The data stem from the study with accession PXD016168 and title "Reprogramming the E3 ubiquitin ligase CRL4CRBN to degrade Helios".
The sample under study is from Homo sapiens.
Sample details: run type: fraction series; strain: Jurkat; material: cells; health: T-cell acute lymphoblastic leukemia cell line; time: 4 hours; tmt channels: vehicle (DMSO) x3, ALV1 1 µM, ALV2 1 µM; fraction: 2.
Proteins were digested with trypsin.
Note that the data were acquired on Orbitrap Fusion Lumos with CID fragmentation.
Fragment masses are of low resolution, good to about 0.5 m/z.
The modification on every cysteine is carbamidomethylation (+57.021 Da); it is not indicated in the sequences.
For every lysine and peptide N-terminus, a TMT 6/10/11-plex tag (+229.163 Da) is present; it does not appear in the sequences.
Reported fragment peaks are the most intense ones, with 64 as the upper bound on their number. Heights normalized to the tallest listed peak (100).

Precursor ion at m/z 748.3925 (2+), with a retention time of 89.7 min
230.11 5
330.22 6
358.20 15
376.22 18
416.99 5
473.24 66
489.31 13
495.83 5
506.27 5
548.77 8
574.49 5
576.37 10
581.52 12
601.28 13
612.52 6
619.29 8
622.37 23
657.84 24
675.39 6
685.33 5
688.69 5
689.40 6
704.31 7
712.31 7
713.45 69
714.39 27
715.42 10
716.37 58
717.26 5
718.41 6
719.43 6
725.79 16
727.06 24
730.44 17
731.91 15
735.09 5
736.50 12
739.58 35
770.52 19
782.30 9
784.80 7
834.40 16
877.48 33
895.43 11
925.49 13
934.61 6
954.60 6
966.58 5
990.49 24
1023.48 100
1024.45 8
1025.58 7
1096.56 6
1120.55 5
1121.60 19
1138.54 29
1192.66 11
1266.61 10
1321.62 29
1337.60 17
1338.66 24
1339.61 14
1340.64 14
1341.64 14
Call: QDGALYLMAER, 99%
Modified residues: only the fixed ones | Theoretical neutral mass: 1494.7704 Da | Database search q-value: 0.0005 | From protein: General transcription factor IIH subunit 1 (GTF2H1, P32780) | Protein's organism: Homo sapiens
Ions assigned:
| m/z | ion |
|---|---|
| 506.27 | y4 |
| 619.29 | y5 |
| 782.30 | y6 |
| 895.43 | y7 |
| 966.58 | y8 |
| 1023.48 | y9 |
| 1138.54 | y10 |
| 358.20 | b1 |
| 473.24 | b2 |
| 601.28 | b4 |
| 714.39 | b5 |
| 877.48 | b6 |
| 990.49 | b7 |
| 1121.60 | b8 |
| 1192.66 | b9 |
| 1321.62 | b10 |
| 1120.55 | y10-18 |
| 330.22 | a1 |
| 739.58 | p-18(2+) |
| 715.42 | b5 iso1 |
| 1024.45 | y9 iso1 |